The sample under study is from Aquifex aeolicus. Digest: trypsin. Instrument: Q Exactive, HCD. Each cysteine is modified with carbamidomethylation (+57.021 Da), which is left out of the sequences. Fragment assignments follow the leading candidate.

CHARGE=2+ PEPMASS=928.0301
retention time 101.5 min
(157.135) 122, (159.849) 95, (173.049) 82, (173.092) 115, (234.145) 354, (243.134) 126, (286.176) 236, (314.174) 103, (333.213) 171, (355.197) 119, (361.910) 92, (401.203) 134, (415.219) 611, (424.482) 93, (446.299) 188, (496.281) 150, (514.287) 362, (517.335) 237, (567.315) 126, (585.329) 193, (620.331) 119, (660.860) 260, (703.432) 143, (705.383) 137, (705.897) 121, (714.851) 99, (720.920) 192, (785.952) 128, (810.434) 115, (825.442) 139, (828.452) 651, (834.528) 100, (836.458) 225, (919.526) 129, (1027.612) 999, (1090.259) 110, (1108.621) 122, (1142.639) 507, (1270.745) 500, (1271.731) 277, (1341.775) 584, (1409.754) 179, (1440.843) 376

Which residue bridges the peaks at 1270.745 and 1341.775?
Delta = 71.030; match: alanine (A) (residue mass 71.037).

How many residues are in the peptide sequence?
Residues: 18.

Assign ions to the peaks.
234.145 y2 +SK, 333.213 y3 +V, 446.299 y4 +L, 517.335 y5 +A, 703.432 y7 +SV, 1027.612 y10 +PNI, 1142.639 y11 +D, 1270.745 y12 +K, 1341.775 y13 +A, 1440.843 y14 +V, 720.920 y14++, 173.092 b2 +TA, 286.176 b3 +I, 415.219 b4 +E, 514.287 b5 +V, 585.329 b6 +A, 828.452 b8 +KD, 620.331 b12++, 1409.754 b14 +VA, 705.383 b14++, 496.281 b5-H2O, 567.315 b6-H2O, 810.434 b8-H2O, 660.860 b13-H2O++, 919.526 precursor-NH3++, 243.134 int. IE

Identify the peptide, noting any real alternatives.
TAIEVAKDPNISVALVSK - high, 99%

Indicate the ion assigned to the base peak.
m/z 1027.612 = y10; the last 10 residues (PNISVALVSK), charge 1+.

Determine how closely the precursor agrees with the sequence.
The m/z should be 928.0304 in theory, so the error is -0.3 ppm.

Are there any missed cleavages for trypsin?
Yes, 1: after K7.

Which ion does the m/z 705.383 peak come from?
Identity of m/z 705.383: b14++ - the first 14 residues (TAIEVAKDPNISVA), charge 2+.